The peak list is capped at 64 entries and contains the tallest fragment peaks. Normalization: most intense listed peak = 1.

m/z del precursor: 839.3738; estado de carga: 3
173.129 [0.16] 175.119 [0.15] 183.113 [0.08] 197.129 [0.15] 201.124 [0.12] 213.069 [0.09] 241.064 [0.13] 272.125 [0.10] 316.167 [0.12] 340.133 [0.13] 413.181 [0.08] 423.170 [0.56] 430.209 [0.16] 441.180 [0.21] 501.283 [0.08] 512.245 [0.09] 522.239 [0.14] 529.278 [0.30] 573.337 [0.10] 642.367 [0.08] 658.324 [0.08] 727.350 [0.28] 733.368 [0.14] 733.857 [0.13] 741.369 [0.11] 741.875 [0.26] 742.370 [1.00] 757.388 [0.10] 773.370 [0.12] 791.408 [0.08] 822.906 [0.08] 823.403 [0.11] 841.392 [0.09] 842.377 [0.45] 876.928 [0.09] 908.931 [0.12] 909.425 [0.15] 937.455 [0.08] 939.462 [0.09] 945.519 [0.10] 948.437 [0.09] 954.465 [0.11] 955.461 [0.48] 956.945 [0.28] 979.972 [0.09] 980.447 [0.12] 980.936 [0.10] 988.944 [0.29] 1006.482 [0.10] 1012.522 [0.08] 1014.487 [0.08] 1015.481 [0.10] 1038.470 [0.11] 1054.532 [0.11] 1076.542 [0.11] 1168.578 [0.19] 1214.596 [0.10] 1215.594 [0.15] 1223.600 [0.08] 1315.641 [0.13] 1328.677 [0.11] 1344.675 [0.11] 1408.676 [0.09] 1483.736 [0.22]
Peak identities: y1 +R (175.119), y7 (939.462), y9 +FH (1223.600), y11 +GQ (1408.676), y12^2 +H (773.370), y13^2 +V (822.906), y15^2 +GD (908.931), y16^2 +C[Carbamidomethyl] (988.944), y17^2 +V (1038.470), b2 +C[Pyro-carbamidomethyl]P (241.064), b3 +V (340.133), b4 +T (441.180), y8-CH4SO (1012.522), y11-CH4SO (1344.675), y12-CH4SO^2 (741.369), y15-CH4SO^2 (876.928), y16-CH4SO^2 (956.945), y17-CH4SO^2 (1006.482), b4-H2O (423.170), b5-H2O (522.239), a2 (213.069), int. GDV (272.125), y13^2 13C (823.403), y15^2 13C (909.425)
First choice: C[Pyro-carbamidomethyl]PVTVC[Carbamidomethyl]GDVHGQFHDLM[Oxidation]ELFR
Certainty: 75%
Measured neutral mass: 2515.100 Da

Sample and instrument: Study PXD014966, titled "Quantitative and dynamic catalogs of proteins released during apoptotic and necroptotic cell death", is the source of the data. The biological material was derived from Homo sapiens. The protease here was trypsin. MS2 fragmentation method: HCD.